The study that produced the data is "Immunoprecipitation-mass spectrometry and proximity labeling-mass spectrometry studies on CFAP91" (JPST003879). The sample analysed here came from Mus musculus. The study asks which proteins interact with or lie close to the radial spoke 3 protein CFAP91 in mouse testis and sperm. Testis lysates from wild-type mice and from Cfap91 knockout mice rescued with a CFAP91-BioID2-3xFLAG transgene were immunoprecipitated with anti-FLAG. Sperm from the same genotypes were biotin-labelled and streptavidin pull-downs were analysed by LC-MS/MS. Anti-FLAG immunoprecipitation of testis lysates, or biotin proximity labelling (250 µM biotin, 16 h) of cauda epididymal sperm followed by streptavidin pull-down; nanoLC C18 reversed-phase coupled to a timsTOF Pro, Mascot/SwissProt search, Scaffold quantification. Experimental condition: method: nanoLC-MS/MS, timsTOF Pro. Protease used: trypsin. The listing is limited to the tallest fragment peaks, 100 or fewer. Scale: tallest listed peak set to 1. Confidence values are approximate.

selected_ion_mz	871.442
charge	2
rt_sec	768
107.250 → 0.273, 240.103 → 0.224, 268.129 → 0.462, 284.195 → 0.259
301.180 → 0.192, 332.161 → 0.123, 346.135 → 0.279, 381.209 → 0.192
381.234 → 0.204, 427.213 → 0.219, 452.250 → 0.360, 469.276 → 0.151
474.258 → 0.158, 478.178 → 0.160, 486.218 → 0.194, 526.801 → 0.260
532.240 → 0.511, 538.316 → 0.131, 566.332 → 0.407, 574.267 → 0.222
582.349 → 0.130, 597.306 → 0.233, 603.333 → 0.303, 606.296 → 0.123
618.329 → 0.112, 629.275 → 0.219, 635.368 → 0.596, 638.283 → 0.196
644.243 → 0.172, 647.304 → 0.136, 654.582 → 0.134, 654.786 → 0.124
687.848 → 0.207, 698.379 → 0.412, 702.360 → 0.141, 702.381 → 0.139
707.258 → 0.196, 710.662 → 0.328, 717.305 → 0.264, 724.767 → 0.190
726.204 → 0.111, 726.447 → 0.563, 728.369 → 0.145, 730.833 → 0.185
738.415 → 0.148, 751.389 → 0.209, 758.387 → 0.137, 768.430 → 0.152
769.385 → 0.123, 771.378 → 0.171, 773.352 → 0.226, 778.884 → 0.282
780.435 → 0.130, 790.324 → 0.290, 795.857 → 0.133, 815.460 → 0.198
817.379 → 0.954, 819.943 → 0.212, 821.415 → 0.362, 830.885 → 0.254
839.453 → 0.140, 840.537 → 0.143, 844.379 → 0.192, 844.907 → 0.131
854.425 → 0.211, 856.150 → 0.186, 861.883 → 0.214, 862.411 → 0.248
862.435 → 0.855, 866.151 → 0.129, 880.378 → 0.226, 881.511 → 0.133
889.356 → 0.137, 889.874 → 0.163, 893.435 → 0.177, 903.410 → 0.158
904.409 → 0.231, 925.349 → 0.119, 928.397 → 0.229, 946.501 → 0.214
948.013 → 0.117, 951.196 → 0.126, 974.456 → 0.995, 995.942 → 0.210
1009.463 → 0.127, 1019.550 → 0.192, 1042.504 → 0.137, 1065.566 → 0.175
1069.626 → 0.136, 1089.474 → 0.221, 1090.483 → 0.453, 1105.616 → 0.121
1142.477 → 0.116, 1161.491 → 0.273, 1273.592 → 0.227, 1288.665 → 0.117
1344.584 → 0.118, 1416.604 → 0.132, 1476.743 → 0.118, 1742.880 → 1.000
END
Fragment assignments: 532.240: y4 | 790.324: y6 | 903.410: y7 | 974.456: y8 | 1089.474: y9 | 1273.592: y11 | 778.884: y14++ | 469.276: b4 | 582.349: b5 | 768.430: b7 | 839.453: b8 | 1142.477: y10-H2O | 268.129: b2-NH3 | 381.209: b3-NH3 | 452.250: b4-NH3 | 751.389: b7-NH3 | 862.435: prec-H2O++ | 284.195: internal-VIA | 486.218: internal-IEEN
Candidates: {"(cam)-QVIALADAIEENQDR": "favoured"}
Neutral mass: 1740.869 Da